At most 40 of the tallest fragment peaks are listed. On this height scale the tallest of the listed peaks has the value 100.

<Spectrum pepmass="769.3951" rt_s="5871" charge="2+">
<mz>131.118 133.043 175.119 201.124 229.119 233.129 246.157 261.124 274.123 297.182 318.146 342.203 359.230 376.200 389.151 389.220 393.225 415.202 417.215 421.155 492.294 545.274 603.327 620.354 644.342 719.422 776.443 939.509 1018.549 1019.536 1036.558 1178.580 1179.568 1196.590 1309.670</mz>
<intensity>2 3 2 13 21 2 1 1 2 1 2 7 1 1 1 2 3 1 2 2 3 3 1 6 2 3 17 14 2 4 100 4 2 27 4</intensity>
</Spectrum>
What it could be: {"DLLC[+57.0215]PYGVQVFAR": 0.99}
Modified residues: carbamidomethylation on C4; Calculated monoisotopic mass: 1536.7759 Da; Intensity explained: 95%; Measured neutral mass: 1536.776 Da; Stretches of unproven order: D1-L2
Matched peaks:
- 133.043: immonium C(cam)
- 175.119: y1+
- 201.124: a2+
- 229.119: b2+
- 233.129: int(PY-CO)
- 246.157: y2+
- 261.124: int(PY)
- 274.123: int(LC[+57.0215])
- 318.146: int(PYG)
- 342.203: b3+
- 376.200: y3-NH3+
- 393.225: y3+
- 417.215: int(PYGV)
- 421.155: int(C[+57.0215]PY)
- 492.294: y4+
- 545.274: int(PYGVQ)
- 603.327: y5-NH3+
- 620.354: y5+
- 644.342: int(PYGVQV)
- 719.422: y6+
- 776.443: y7+
- 939.509: y8+
- 1019.536: y9-NH3+
- 1036.558: y9+
- 1179.568: y10-NH3+
- 1196.590: y10+
- 1309.670: y11+

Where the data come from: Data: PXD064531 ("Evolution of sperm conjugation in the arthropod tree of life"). Sample details: organism: Cuerna striata; material: spermatostyles (pooled from several males); extract: SDS-PAGE gel slice, in-gel tryptic digest; fraction: gel slice 2. The peptides come from proteins digested with trypsin. Note that the instrument was Orbitrap Fusion Lumos.